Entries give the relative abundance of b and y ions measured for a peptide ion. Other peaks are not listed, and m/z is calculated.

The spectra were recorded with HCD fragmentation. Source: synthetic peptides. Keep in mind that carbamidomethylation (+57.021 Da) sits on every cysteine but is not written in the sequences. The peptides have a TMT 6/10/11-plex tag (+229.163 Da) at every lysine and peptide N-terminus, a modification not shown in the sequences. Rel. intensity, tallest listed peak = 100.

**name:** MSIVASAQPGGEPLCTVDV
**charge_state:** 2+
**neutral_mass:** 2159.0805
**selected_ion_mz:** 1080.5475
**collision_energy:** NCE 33
(233.113, 3)[y2]  (332.182, 2)[y3]  (361.211, 5)[b1]  (448.243, 8)[b2]
(561.327, 20)[b3]  (593.260, 4)[y5]  (660.395, 33)[b4]  (731.432, 29)[b5]
(803.397, 22)[y7]  (818.464, 23)[b6]  (889.501, 29)[b7]  (1017.560, 100)[b8]
(1143.535, 21)[y11]  (1171.634, 3)[b10]  (1228.656, 3)[b11]  (1357.698, 34)[b12]
(1567.835, 2)[b14]

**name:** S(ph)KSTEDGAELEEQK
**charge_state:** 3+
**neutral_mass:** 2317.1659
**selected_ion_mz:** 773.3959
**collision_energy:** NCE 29
(376.276, 100)[y1]  (377.717, 10)[b2^2]  (397.169, 9)[b1]  (421.233, 11)[b3^2]
(504.334, 54)[y2]  (536.278, 13)[b5^2]  (593.792, 90)[b6^2]  (622.302, 8)[b7^2]
(633.377, 56)[y3]  (657.821, 24)[b8^2]  (722.342, 56)[b9^2]  (762.419, 78)[y4]
(778.884, 30)[b10^2]  (843.405, 19)[b11^2]  (875.504, 49)[y5]  (907.927, 12)[b12^2]
(961.510, 13)[y13^2]  (1004.546, 12)[y6]  (1132.605, 46)[y8]

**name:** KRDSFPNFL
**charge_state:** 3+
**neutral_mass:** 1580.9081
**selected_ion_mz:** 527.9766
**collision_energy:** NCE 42
(132.102, 25)[y1]  (279.170, 20)[y2]  (294.218, 2)[b1^2]  (372.268, 9)[b2^2]
(429.782, 41)[b3^2]  (473.298, 31)[b4^2]  (546.832, 47)[b5^2]  (595.358, 17)[b6^2]
(652.380, 100)[b7^2]  (1092.657, 1)[b5]  (1303.752, 1)[b7]

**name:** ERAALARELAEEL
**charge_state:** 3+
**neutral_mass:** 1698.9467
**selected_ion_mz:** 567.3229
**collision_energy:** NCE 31
(132.102, 71)[y1]  (258.161, 31)[b2^2]  (261.145, 9)[y2]  (293.679, 9)[b3^2]
(329.198, 9)[b4^2]  (359.213, 9)[b1]  (385.740, 6)[b5^2]  (499.309, 9)[b7^2]
(563.830, 17)[b8^2]  (574.308, 6)[y5]  (620.372, 6)[b9^2]  (655.891, 17)[b10^2]
(671.378, 11)[y12^2]  (720.412, 74)[b11^2]  (784.933, 100)[b12^2]  (930.489, 6)[y8]
(1114.610, 6)[y10]  (1185.647, 6)[y11]

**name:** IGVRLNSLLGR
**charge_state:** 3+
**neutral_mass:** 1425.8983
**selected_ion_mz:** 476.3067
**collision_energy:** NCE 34
(175.119, 66)[y1]  (232.140, 25)[y2]  (328.226, 45)[b4^2]  (343.254, 24)[b1]
(345.224, 50)[y3]  (400.276, 36)[b2]  (441.790, 13)[b6^2]  (458.309, 40)[y4]
(485.306, 55)[b7^2]  (499.344, 41)[b3]  (514.322, 5)[y9^2]  (541.848, 88)[b8^2]
(542.833, 54)[y10^2]  (545.341, 54)[y5]  (598.390, 86)[b9^2]  (626.901, 100)[b10^2]
(659.383, 41)[y6]  (772.468, 28)[y7]

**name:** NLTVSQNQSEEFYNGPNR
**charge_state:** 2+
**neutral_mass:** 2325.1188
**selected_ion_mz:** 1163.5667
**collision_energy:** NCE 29
(175.119, 5)[y1]  (344.213, 15)[b1]  (386.215, 3)[y3]  (443.236, 100)[y4]
(457.297, 17)[b2]  (557.279, 3)[y5]  (558.345, 21)[b3]  (657.413, 23)[b4]
(720.342, 3)[y6]  (744.445, 9)[b5]  (867.411, 5)[y7]  (872.504, 8)[b6]
(986.547, 7)[b7]  (996.453, 4)[y8]  (1114.605, 7)[b8]  (1201.637, 3)[b9]
(1212.528, 4)[y10]  (1330.680, 5)[b10]  (1340.587, 3)[y11]  (1454.630, 4)[y12]
(1459.723, 8)[b11]  (1582.688, 2)[y13]  (1606.791, 5)[b12]  (1669.720, 9)[y14]
(1768.789, 3)[y15]  (1869.836, 3)[y16]  (1883.897, 2)[b14]

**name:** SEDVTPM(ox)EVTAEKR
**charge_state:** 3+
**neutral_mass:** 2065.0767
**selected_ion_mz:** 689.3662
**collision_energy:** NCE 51
(175.119, 20)[y1]  (266.692, 8)[y2^2]  (317.202, 11)[b1]  (366.732, 3)[y4^2]
(417.256, 1)[y5^2]  (446.245, 16)[b2]  (532.377, 7)[y2]  (561.272, 100)[b3]
(660.340, 16)[b4]  (732.457, 3)[y4]  (761.388, 11)[b5]  (833.504, 2)[y5]
(932.573, 2)[y6]